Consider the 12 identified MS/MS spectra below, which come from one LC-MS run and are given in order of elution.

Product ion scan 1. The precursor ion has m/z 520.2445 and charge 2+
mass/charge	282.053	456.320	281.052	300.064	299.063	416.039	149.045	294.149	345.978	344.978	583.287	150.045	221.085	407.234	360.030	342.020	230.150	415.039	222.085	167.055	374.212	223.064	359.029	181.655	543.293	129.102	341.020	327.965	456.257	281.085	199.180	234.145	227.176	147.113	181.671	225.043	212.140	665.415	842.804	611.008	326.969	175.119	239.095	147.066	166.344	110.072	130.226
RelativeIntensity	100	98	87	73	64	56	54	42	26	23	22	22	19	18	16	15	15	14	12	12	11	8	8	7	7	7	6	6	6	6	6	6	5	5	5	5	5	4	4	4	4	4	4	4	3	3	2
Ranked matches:
1. GGGDGLPHDSK | 90%
Chemical formula: C42H66N14O17
Calculated mass: 1038.4730 Da
Order not shown by the fragments: G1-L6, P7-D9
What each peak is:
y1: 147.113
y2: 234.145
y5: 583.287
y1-18: 129.102
imm(H): 110.072

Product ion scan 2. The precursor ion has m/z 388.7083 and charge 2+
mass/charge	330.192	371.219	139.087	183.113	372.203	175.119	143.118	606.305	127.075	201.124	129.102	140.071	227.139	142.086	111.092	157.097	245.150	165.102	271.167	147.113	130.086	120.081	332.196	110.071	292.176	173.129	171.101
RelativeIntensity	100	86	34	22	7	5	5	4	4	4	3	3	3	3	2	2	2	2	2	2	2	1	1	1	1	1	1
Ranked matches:
1. GIGTAMAR | 90%
Chemical formula: C31H57N11O10S
Calculated mass: 775.4011 Da
Order not shown by the fragments: G1-I2, G3-A7
What each peak is:
y1: 175.119
y6: 606.305
a2: 143.118

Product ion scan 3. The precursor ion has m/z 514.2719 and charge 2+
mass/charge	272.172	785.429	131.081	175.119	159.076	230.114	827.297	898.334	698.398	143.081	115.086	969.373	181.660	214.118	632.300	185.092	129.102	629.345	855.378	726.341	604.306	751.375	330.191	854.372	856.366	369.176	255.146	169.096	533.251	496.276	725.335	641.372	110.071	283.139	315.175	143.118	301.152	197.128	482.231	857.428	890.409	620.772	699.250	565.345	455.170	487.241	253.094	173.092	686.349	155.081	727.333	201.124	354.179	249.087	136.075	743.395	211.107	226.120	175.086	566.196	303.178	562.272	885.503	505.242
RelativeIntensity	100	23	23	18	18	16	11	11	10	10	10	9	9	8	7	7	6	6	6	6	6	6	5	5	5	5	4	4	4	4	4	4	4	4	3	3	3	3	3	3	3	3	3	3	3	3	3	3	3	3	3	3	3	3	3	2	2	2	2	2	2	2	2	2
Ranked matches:
1. AAAANPPM[Oxidation]IR | 90%
Chemical formula: C43H74N14O13S
Calculated mass: 1026.5280 Da
Order not shown by the fragments: A4-N5, P6-I9
What each peak is:
y1: 175.119
y5: 629.345
y5^2+: 315.175
b2: 143.081
b3: 214.118
y5-64: 565.345
a2: 115.086
Further peaks fit a co-eluting peptide: AAVSGGAPLGAR, charge 2, m/z 513.79; its peaks: y3 303.178, y7 641.372, y8 698.398, y9 785.429

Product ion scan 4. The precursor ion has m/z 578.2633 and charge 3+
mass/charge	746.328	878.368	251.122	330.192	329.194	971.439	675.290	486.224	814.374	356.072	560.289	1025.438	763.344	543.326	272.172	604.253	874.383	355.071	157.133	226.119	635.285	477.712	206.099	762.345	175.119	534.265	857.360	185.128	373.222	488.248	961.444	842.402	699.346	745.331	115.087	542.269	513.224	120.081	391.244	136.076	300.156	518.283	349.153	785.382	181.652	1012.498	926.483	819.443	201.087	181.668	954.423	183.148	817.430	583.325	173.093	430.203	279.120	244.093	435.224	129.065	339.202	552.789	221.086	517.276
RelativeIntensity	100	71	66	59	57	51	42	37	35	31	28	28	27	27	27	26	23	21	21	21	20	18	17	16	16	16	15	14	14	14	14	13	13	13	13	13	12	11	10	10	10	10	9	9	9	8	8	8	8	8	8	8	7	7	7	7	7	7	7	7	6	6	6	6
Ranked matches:
1. IADYGQNPQAAC[Carbamidomethyl]DGPR | 99%
Chemical formula: C71H109N23O26S
Calculated mass: 1731.7635 Da
Order not shown by the fragments: I1-A2, Y4-N7, C12-D13
What each peak is:
y1: 175.119
y2: 272.172
y3: 329.194
y5: 604.253
y6: 675.290
y7: 746.328
y8: 874.383
y9: 971.439
y9^2+: 486.224
b2: 185.128
b3: 300.156
b7: 762.345
y8-17: 857.360
y9-17^2+: 477.712
a2: 157.133
YGQ internal: 349.153
imm(Y): 136.076
Further peaks fit a co-eluting peptide: MFDQM[Oxidation]DTPR, charge 2, m/z 578.74; its peaks: b2 279.120, y3 373.222, y4 488.248, y5 635.285, y6 763.344, y7 878.368, y8 1025.438

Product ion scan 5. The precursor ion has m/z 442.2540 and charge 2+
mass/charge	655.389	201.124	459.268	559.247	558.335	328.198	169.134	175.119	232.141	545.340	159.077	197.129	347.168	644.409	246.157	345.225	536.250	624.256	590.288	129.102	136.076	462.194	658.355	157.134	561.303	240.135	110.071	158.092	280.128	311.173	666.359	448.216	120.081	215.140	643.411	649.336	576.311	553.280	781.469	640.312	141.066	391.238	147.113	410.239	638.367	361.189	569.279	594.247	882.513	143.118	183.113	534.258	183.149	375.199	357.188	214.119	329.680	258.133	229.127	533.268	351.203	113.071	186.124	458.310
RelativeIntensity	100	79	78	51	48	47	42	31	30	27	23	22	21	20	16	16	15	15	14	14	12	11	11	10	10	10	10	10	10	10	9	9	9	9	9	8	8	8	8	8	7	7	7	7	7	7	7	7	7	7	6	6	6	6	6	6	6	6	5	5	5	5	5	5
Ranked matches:
1. DLPVNVAR | 99%
Chemical formula: C38H66N12O12
Calculated mass: 882.4923 Da
Order not shown by the fragments: D1-L2
What each peak is:
y1: 175.119
y2: 246.157
y3: 345.225
y4: 459.268
y5: 558.335
y6: 655.389
y6^2+: 328.198
y1-17: 158.092
y2-17: 229.127
y6-17: 638.367
a2: 201.124
PV-28 internal: 169.134
VN-28 internal: 186.124
PV internal: 197.129
VN internal: 214.119
PVN internal: 311.173
PVNV internal: 410.239
Further peaks fit a co-eluting peptide: KFYNLTPDDGR, charge 3, m/z 442.55; its peaks: y2 232.141, y3 347.168, y4 462.194, b4 553.280, y5 559.247, b5 666.359

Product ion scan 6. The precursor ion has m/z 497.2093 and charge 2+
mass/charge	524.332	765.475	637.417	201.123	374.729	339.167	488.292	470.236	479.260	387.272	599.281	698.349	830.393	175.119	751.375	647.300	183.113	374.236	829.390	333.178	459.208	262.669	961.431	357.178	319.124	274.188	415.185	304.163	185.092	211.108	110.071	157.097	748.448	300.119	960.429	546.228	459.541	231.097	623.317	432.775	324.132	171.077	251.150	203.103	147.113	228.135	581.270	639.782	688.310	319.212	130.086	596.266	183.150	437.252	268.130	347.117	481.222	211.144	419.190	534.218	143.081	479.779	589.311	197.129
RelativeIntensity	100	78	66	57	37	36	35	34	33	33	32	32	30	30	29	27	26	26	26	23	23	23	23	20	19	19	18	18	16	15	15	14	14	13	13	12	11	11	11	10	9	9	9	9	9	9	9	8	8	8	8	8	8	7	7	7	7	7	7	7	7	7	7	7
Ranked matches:
1. C[Carbamidomethyl]WLDDER | 90%
Chemical formula: C41H60N12O15S
Calculated mass: 992.4022 Da
Order not shown by the fragments: C1-W2
What each peak is:
y1: 175.119
y2: 304.163
y3: 419.190
y4: 534.218
y5: 647.300
b2: 347.117
a2: 319.124
Further peaks fit a co-eluting peptide: LPSTEMMVEHGEK, charge 3, m/z 496.57; its peaks: y1 147.113, b2 211.144, y3 333.178, y4 470.236, y5 599.281, y6 698.349, y7 829.390, y8 960.429

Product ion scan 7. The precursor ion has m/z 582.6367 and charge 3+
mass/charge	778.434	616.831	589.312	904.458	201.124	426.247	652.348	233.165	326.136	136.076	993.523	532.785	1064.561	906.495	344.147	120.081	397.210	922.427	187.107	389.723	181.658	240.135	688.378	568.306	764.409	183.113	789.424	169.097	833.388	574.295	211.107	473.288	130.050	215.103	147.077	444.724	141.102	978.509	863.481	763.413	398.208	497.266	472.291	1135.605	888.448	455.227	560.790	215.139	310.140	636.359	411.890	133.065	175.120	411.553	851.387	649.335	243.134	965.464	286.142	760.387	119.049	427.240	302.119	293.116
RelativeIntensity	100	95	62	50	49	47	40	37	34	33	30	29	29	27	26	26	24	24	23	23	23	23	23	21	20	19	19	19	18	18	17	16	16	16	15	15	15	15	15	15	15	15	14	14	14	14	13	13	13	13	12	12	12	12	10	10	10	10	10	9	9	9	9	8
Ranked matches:
1. EVDVAPAASGAPHAAGGRL | 99%
Chemical formula: C74H120N24O25
Calculated mass: 1744.8856 Da
Order not shown by the fragments: E1-D3, G10-A11, P12-A14, A15-L19
What each peak is:
y5: 473.288
y8: 778.434
y8^2+: 389.723
y10: 906.495
y11: 993.523
y11^2+: 497.266
y12: 1064.561
y12^2+: 532.785
y13: 1135.605
y13^2+: 568.306
y14^2+: 616.831
y15^2+: 652.348
b3: 344.147
b2-18: 211.107
b3-18: 326.136
a2: 201.124
APA internal: 240.135
DVA internal: 286.142
PAASGA internal: 455.227
Further peaks fit a co-eluting peptide: LFDTVYPPGR, charge 2, m/z 582.81; its peaks: y1 175.120, y4 426.247, y5 589.312, y6 688.378, y7 789.424, y8 904.458

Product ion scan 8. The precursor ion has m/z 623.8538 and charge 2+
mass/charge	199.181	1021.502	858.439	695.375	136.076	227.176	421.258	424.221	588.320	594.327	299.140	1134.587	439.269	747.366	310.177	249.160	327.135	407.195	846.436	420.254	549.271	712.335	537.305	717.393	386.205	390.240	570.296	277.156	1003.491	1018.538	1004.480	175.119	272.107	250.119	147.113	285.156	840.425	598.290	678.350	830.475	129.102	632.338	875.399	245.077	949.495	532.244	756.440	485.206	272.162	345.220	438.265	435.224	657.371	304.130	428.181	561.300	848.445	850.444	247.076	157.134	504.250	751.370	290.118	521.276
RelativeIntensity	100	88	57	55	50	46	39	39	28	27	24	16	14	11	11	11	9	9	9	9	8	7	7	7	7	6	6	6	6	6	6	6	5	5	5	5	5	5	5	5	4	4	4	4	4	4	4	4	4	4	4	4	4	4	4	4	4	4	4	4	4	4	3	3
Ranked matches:
1. LALTGSLTVTDR | 85%
Chemical formula: C53H95N15O19
Calculated mass: 1245.6929 Da
Order not shown by the fragments: L1-L3, G5-D11
What each peak is:
y1: 175.119
y8: 848.445
y9: 949.495
b5-18: 438.265
a2: 157.134
Further peaks fit a co-eluting peptide: ILYYTGINYK, charge 2, m/z 624.34; its peaks: y1 147.113, b2 227.176, y2 310.177, b3 390.240, y3 424.221, y4 537.305, y5 594.327, y6 695.375, y7 858.439, y8 1021.502, y9 1134.587

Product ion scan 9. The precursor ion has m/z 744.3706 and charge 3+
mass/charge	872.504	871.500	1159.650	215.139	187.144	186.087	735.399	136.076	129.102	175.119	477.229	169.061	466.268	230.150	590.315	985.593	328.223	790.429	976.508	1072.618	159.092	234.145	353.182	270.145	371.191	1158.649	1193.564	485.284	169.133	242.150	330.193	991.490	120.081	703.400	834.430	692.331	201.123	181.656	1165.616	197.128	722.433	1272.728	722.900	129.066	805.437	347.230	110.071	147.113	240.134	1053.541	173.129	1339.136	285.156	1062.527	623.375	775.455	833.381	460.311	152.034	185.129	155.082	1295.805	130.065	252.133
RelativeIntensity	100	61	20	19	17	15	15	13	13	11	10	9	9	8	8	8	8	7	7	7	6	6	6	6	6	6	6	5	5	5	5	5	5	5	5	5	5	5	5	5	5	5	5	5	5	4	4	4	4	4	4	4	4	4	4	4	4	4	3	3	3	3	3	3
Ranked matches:
1. AGIEVTDTADGPQWSLLGGDTK | 90%
Chemical formula: C96H151N25O36
Calculated mass: 2230.0754 Da
Order not shown by the fragments: A1-G2, V5-Q13, G18-T21
What each peak is:
y1: 147.113
y5: 477.229
y6: 590.315
y7: 703.400
y8: 790.429
y9: 976.508
b2: 129.066
b3: 242.150
b4: 371.191
y1-18: 129.102
y2-18: 230.150
b4-18: 353.182
imm(W): 159.092

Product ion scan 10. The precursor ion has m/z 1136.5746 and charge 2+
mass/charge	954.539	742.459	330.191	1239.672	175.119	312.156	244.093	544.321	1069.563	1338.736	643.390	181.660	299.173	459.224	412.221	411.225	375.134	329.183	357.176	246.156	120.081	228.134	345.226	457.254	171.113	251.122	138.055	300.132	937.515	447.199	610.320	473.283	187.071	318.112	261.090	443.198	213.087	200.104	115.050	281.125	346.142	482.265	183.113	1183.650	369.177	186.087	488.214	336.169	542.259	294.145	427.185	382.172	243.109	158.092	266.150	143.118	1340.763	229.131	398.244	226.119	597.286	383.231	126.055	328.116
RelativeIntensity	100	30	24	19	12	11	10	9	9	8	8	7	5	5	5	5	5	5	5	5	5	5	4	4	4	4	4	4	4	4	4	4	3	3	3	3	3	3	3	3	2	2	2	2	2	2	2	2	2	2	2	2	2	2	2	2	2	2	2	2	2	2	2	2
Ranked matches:
1. LGGEMFGGGQVGLDPDVVAQVAR | 99%
Chemical formula: C98H158N28O32S
Calculated mass: 2271.1318 Da
Order not shown by the fragments: L1-G2, F6-Q10, G12-L13, P15-D16
What each peak is:
y1: 175.119
y2: 246.156
y3: 345.226
y4: 473.283
y5: 544.321
y6: 643.390
y7: 742.459
y9: 954.539
y10: 1069.563
y12: 1239.672
y13: 1338.736
b2: 171.113
b3: 228.134
b4: 357.176
b5: 488.214
y1-17: 158.092
y2-17: 229.131
y9-17: 937.515
a2: 143.118
a4: 329.183
GG internal: 115.050
GQ internal: 186.087
GE internal: 187.071
AQ internal: 200.104
DP internal: 213.087
GGQ internal: 243.109
GGE internal: 244.093
EM internal: 261.090
VAQ internal: 299.173
GGGQ internal: 300.132
PDV internal: 312.156
GEM internal: 318.112
DPD internal: 328.116
GGEM internal: 375.134
PDVV internal: 411.225
DPDV internal: 427.185
PDVVA internal: 482.265
PDVVAQ internal: 610.320
imm(F): 120.081

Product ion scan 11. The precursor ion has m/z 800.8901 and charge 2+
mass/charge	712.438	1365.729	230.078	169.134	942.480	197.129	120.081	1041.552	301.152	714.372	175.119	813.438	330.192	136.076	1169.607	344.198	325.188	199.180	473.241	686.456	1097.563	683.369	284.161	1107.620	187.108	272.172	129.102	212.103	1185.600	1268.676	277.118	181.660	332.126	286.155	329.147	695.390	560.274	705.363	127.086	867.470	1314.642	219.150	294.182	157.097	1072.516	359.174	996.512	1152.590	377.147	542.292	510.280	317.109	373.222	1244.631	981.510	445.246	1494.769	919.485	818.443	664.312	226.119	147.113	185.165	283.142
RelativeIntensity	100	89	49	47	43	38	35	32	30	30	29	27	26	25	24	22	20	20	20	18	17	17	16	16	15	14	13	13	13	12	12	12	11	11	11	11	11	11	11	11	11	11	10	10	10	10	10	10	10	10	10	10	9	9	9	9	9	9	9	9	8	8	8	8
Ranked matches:
1. VGGYNEYLYTFFK | 90%
Chemical formula: C79H105N15O21
Calculated mass: 1599.7609 Da
Order not shown by the fragments: V1-G2, G3-E6, T10-F11
What each peak is:
y1: 147.113
y2: 294.182
y4: 542.292
y5: 705.363
y6: 818.443
y7: 981.510
b2: 157.097
b4-18: 359.174
a2: 129.102
imm(F): 120.081
imm(Y): 136.076
Further peaks fit a co-eluting peptide: GGDVFSPVFEPVQVEVGFHTPR, charge 3, m/z 800.74; its peaks: y1 175.119, b3 230.078, y2 272.172, b4 329.147, y3 373.222, y4 510.280, y6 714.372, y7 813.438, y8 942.480, y9 1041.552, y10 1169.607, y11 1268.676, y12 1365.729, y13 1494.769

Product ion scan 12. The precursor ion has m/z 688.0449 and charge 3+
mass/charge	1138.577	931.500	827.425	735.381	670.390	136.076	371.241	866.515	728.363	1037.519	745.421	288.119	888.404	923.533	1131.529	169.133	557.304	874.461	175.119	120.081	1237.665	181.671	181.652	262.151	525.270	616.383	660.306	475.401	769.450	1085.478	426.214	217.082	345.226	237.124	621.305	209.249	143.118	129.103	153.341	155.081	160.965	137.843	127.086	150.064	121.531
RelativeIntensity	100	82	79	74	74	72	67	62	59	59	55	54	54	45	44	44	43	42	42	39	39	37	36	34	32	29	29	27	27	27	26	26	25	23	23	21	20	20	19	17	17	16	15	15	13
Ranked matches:
1. AAGVDLDIVADVGPVIADPVR | 90%
Chemical formula: C91H152N24O30
Calculated mass: 2061.1106 Da
Order not shown by the fragments: A1-V12, P14-V15, A17-D18, P19-V20
What each peak is:
y1: 175.119
y3: 371.241
y5: 557.304
y6: 670.390
y8: 866.515
y9: 923.533
Further peaks fit a co-eluting peptide: RGPDFSPMLEPVFGADGLR, charge 3, m/z 687.68; its peaks: y3 345.226, b4 426.214, y7 735.381, b8 888.404, y9 931.500

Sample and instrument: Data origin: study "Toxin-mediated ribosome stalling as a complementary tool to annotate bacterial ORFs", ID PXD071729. Source species: Mycobacterium tuberculosis H37Rv. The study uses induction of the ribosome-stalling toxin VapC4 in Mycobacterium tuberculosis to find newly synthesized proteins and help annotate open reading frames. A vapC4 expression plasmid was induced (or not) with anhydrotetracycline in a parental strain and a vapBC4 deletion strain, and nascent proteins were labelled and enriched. The proteins underwent trypsin digestion. Instrument: Orbitrap Eclipse.